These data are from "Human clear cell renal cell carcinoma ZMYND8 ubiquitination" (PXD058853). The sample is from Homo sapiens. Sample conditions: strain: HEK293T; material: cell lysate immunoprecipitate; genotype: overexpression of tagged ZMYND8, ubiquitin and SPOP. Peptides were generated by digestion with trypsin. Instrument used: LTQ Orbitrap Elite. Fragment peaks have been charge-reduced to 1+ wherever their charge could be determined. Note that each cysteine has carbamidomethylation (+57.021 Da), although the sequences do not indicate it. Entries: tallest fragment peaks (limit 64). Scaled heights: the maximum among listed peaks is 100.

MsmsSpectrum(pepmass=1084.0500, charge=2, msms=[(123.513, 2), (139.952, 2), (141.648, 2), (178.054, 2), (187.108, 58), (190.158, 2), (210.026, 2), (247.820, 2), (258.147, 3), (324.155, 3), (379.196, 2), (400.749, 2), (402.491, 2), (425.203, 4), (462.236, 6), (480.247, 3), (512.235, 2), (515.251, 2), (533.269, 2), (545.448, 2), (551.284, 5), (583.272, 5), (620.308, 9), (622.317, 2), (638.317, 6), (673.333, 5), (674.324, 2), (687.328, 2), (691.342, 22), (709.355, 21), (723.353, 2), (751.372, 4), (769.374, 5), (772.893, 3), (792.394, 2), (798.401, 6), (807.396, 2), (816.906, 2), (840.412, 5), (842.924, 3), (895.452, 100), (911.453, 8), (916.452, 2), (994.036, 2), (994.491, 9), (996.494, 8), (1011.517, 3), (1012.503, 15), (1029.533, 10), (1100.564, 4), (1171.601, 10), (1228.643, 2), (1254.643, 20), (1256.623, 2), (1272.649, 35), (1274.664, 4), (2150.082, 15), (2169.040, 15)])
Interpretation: IFPPETSASVAATPPPSTASAPA, probable
Molecular formula: C97H151N23O33
Monoisotopic mass: 2166.0845 Da
Precursor mass error: +0.5 ppm
Matched intensity: 59%
From protein: Poly [ADP-ribose] polymerase 1 (PARP1, P09874)
Position in protein: 356-378
Protein's organism: Homo sapiens
Observed mass: 2166.085 Da
Cleavage: one end was not made by the enzyme
Order not fixed by the main ion series: I1-V10, P15-S20, P22-A23
Fragment annotation: y(10) = 895.452 | y(2) = 187.108 | b(13) = 1272.649 | b(13)-H2O = 1254.643 | b(12) = 1171.601 | b(10) = 1029.533 | y(11) = 996.494 | y(9) = 798.401 | internal PPPSTA = 551.284 | internal PPETSA = 583.272 | b(11) = 1100.564 | internal PPET = 425.203 | b(10)-H2O = 1011.517 | y(3) = 258.147 | internal PPE = 324.155 | internal PPPST = 480.247 | internal PSTASA = 515.251 | internal PPETS = 512.235 | internal PPPS = 379.196